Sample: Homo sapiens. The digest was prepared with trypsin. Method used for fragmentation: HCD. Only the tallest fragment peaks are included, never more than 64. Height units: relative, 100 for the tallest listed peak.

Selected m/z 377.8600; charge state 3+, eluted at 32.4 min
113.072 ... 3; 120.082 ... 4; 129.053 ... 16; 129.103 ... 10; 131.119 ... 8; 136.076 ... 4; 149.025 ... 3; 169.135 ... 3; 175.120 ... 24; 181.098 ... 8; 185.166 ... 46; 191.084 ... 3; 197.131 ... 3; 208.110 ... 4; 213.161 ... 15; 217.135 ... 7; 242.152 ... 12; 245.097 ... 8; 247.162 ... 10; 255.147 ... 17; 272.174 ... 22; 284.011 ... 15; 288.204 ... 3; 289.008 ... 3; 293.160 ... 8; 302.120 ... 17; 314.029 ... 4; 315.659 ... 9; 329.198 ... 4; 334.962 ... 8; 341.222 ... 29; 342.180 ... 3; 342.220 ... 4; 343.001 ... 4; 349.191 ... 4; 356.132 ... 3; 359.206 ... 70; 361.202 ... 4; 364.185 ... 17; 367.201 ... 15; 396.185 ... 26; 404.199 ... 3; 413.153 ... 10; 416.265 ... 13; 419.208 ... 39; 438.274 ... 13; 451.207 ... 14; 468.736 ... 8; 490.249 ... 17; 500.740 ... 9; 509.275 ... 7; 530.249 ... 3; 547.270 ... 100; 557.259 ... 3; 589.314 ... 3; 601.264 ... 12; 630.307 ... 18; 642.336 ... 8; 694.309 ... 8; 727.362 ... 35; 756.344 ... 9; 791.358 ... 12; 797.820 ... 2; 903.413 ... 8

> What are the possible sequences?
VIQPM(ox)GMSPR (90%)

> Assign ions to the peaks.
  547.270 y5
  359.206 y3
  185.166 a2
  727.362 y7-CH4SO
  341.222 b3
  396.185 y7²⁺
  175.120 y1
  272.174 y2
  630.307 y6-CH4SO
  255.147 y2-NH3
  364.185 y7-CH4SO²⁺
  490.249 y4
  302.120 int(PM(ox)G)
  213.161 b2
  451.207 y8-H2O²⁺
  438.274 b4
  242.152 int(IQ)
  791.358 y7
  756.344 b7-NH3
  642.336 b6
  245.097 int(PM(ox))
  694.309 y6
  342.180 y3-NH3
  530.249 y5-NH3

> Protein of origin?
Chaperone Ric-8A (RIC8A, Q9NPQ8), residues 495 to 504.

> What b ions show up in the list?
b2, b3, b4 and b6.